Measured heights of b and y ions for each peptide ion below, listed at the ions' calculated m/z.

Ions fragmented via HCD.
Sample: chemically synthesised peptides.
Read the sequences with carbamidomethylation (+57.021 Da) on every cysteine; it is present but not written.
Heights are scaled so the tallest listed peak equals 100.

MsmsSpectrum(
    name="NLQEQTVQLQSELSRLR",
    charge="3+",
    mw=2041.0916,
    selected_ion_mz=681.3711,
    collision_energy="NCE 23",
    mz=[228.134, 356.193, 485.235, 551.322, 613.294, 615.352, 664.886, 715.410, 779.439, 843.960, 907.990],
    RelativeIntensity=[19, 11, 5, 2, 2, 8, 8, 17, 26, 64, 100],
    label=["b2", "b3", "b4", "y9^2+", "b5", "y10^2+", "y11^2+", "y12^2+", "y13^2+", "y14^2+", "y15^2+"]
)

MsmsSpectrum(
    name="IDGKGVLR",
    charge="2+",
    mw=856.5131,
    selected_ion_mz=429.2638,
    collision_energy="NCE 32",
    mz=[175.119, 229.118, 286.140, 286.698, 288.203, 315.208, 342.208, 372.722, 387.271, 444.293, 570.325, 572.388, 629.409, 744.436],
    RelativeIntensity=[19, 11, 2, 7, 6, 37, 2, 54, 5, 100, 2, 8, 63, 68],
    label=["y1", "b2", "b3", "y5^2+", "y2", "y6^2+", "b7^2+", "y7^2+", "y3", "y4", "b6", "y5", "y6", "y7"]
)

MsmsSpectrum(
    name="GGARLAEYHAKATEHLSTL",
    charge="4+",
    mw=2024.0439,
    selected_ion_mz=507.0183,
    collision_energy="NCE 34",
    mz=[115.050, 132.102, 233.150, 263.658, 328.180, 342.188, 455.272, 478.241, 513.759, 531.602, 569.297, 577.807, 598.308, 604.325, 613.325, 631.990, 655.352, 663.849, 728.371, 796.900, 818.416, 853.442, 955.474, 1026.512],
    RelativeIntensity=[2, 50, 14, 1, 2, 4, 2, 29, 16, 100, 38, 5, 31, 5, 4, 8, 37, 2, 9, 24, 24, 2, 3, 3],
    label=["b2", "y1", "y2", "b6^2+", "b7^2+", "b4", "b5", "b9^2+", "b10^2+", "b15^3+", "b16^3+", "b11^2+", "b17^3+", "y11^2+", "b12^2+", "b18^3+", "b7", "b13^2+", "b14^2+", "b15^2+", "b8", "b16^2+", "b9", "b10"]
)

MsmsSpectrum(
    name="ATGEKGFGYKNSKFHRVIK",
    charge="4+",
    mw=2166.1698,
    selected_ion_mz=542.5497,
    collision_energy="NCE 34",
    mz=[147.113, 173.092, 218.147, 230.114, 260.197, 326.716, 359.156, 359.265, 400.250, 419.591, 464.298, 473.945, 492.953, 507.814, 515.366, 541.975, 560.983, 564.835, 577.285, 603.681, 628.883, 636.667, 646.695, 652.425, 665.702, 674.362, 684.849, 691.341, 699.385, 710.415, 738.925, 748.362, 799.494, 812.460, 840.970, 905.018, 927.589, 1014.621, 1128.664],
    RelativeIntensity=[37, 25, 3, 2, 8, 5, 2, 3, 11, 4, 5, 3, 5, 8, 11, 18, 12, 33, 3, 38, 25, 3, 7, 25, 100, 7, 3, 4, 52, 7, 26, 7, 26, 13, 60, 12, 4, 6, 3],
    label=["y1", "b2", "y5^3+", "b3", "y2", "y5^2+", "b4", "y3", "y6^2+", "y10^3+", "y7^2+", "y11^3+", "y12^3+", "y8^2+", "y4", "y13^3+", "y14^3+", "y9^2+", "b11^2+", "y15^3+", "y10^2+", "b17^3+", "y16^3+", "y5", "y17^3+", "b18^3+", "b13^2+", "b7", "y18^3+", "y11^2+", "y12^2+", "b8", "y6", "y13^2+", "y14^2+", "y15^2+", "y7", "y8", "y9"]
)

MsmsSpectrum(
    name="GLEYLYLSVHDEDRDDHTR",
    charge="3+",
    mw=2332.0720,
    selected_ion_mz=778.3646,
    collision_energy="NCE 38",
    mz=[171.113, 175.119, 207.116, 276.167, 300.155, 400.194, 413.226, 457.707, 463.219, 522.229, 528.253, 576.303, 579.742, 643.279, 648.272, 697.806, 739.366, 741.322, 797.864, 799.381, 879.396, 914.407, 935.938, 1017.469, 1043.450, 1081.990],
    RelativeIntensity=[69, 32, 1, 8, 38, 7, 100, 4, 8, 13, 30, 2, 5, 9, 18, 10, 4, 36, 35, 12, 60, 2, 29, 17, 4, 5],
    label=["b2", "y1", "y3^2+", "y2", "b3", "y6^2+", "y3", "y7^2+", "b4", "y8^2+", "y4", "b5", "y9^2+", "y5", "y10^2+", "y11^2+", "b6", "y12^2+", "y13^2+", "y6", "y14^2+", "y7", "y15^2+", "y16^2+", "y8", "y17^2+"]
)

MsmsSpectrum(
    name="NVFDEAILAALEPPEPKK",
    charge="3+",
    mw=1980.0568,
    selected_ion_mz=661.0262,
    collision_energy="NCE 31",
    mz=[147.113, 214.119, 348.208, 361.187, 372.261, 540.308, 596.850, 598.356, 653.392, 676.294, 688.911, 695.409, 753.432, 789.378, 810.946, 824.451, 884.480, 902.462, 937.535, 973.499, 1008.572, 1044.536, 1079.609, 1192.694, 1305.778, 1376.815],
    RelativeIntensity=[4, 30, 9, 4, 21, 1, 4, 7, 3, 6, 3, 100, 3, 7, 9, 20, 28, 3, 22, 3, 30, 4, 34, 30, 5, 1],
    label=["y1", "b2", "y6^2+", "b3", "y3", "y10^2+", "y11^2+", "y5", "y12^2+", "b6", "y13^2+", "y6", "y14^2+", "b7", "y15^2+", "y7", "y16^2+", "b8", "y8", "b9", "y9", "b10", "y10", "y11", "y12", "y13"]
)

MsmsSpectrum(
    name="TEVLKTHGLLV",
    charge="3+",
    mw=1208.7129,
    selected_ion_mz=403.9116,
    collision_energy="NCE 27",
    mz=[118.086, 231.098, 231.170, 330.166, 405.229, 433.740, 440.784, 443.250, 490.282, 546.824, 554.840, 639.382, 767.477, 866.473, 880.561, 979.557],
    RelativeIntensity=[59, 100, 11, 30, 4, 32, 3, 3, 19, 4, 2, 2, 8, 15, 3, 12],
    label=["y1", "b2", "y2", "b3", "b7^2+", "b8^2+", "y8^2+", "b4", "b9^2+", "b10^2+", "y10^2+", "y6", "y7", "b8", "y8", "b9"]
)

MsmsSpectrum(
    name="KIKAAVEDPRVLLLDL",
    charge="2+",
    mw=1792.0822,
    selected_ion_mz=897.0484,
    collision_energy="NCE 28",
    mz=[132.102, 242.186, 247.129, 370.281, 441.318, 473.297, 512.355, 527.319, 611.424, 660.904, 717.446, 740.466, 773.988, 776.459, 831.501, 833.001, 855.493, 938.603, 1053.630, 1182.673, 1281.741, 1352.778, 1423.816],
    RelativeIntensity=[5, 9, 2, 9, 6, 1, 7, 2, 11, 3, 7, 5, 12, 26, 19, 4, 67, 100, 4, 5, 5, 7, 6],
    label=["y1", "b2", "y2", "b3", "b4", "y4", "b5", "y9^2+", "b6", "b12^2+", "b13^2+", "b7", "b14^2+", "y14^2+", "b15^2+", "y15^2+", "b8", "y8", "y9", "y10", "y11", "y12", "y13"]
)

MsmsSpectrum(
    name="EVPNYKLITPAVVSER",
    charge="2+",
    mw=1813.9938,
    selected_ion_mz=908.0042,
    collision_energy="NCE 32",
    mz=[175.119, 229.118, 391.194, 440.214, 490.262, 589.330, 603.277, 606.869, 660.367, 688.401, 745.422, 757.420, 793.949, 843.483, 844.456, 858.468, 957.540, 971.552, 1058.588, 1084.636, 1212.731, 1375.794, 1489.837, 1586.890],
    RelativeIntensity=[16, 7, 8, 2, 7, 5, 6, 6, 2, 7, 5, 75, 94, 6, 13, 90, 5, 100, 1, 94, 37, 10, 4, 6],
    label=["y1", "b2", "y3", "b4", "y4", "y5", "b5", "y11^2+", "y6", "y12^2+", "y13^2+", "y7", "y14^2+", "y15^2+", "b7", "y8", "b8", "y9", "b9", "y10", "y11", "y12", "y13", "y14"]
)

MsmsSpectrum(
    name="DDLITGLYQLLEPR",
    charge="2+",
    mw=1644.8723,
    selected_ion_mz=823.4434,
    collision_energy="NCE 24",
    mz=[175.119, 272.172, 344.145, 401.214, 457.229, 514.298, 558.277, 595.332, 615.298, 627.382, 651.874, 728.383, 755.441, 891.446, 918.504, 1031.588, 1088.610, 1132.589, 1189.658, 1245.672, 1302.742],
    RelativeIntensity=[7, 71, 63, 100, 21, 27, 9, 14, 8, 20, 7, 10, 22, 12, 53, 20, 54, 23, 88, 19, 9],
    label=["y1", "y2", "b3", "y3", "b4", "y4", "b5", "y10^2+", "b6", "y5", "y11^2+", "b7", "y6", "b8", "y7", "y8", "y9", "b10", "y10", "b11", "y11"]
)

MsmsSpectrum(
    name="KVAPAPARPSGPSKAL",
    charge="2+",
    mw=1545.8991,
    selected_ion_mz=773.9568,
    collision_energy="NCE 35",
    mz=[203.139, 228.171, 299.208, 331.234, 467.298, 540.812, 576.330, 624.857, 660.375, 672.891, 708.410, 709.909, 756.425, 791.489, 912.526, 1032.595, 1080.616, 1151.653, 1216.680, 1248.706, 1319.743, 1418.811],
    RelativeIntensity=[2, 9, 41, 9, 7, 23, 5, 35, 52, 20, 27, 6, 7, 4, 4, 3, 50, 15, 7, 100, 33, 7],
    label=["y2", "b2", "b3", "y3", "b5", "y11^2+", "y12^2+", "y13^2+", "y14^2+", "b14^2+", "b15^2+", "y15^2+", "y8", "b8", "y9", "b11", "y11", "y12", "b13", "y13", "y14", "y15"]
)

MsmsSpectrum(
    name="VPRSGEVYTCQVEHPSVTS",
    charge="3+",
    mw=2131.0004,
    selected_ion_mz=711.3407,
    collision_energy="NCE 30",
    mz=[106.050, 207.098, 313.666, 353.230, 363.201, 444.732, 490.251, 495.256, 572.259, 575.271, 626.326, 627.310, 639.301, 688.835, 725.394, 756.352, 821.886, 855.421, 870.412, 888.457, 913.928, 963.462, 983.479, 989.505, 1013.986, 1143.510, 1149.536, 1244.558, 1505.705, 1506.689],
    RelativeIntensity=[30, 89, 10, 5, 8, 8, 37, 18, 10, 10, 55, 30, 19, 14, 100, 24, 44, 38, 10, 71, 47, 57, 24, 37, 21, 22, 9, 25, 8, 8],
    label=["y1", "y2", "b6^2+", "b3", "b7^2+", "b8^2+", "y5", "b9^2+", "y10^2+", "b10^2+", "b6", "y6", "b11^2+", "b12^2+", "b7", "y7", "b14^2+", "y8", "b15^2+", "b8", "b16^2+", "b17^2+", "y9", "b9", "b18^2+", "y10", "b10", "y11", "b13", "y13"]
)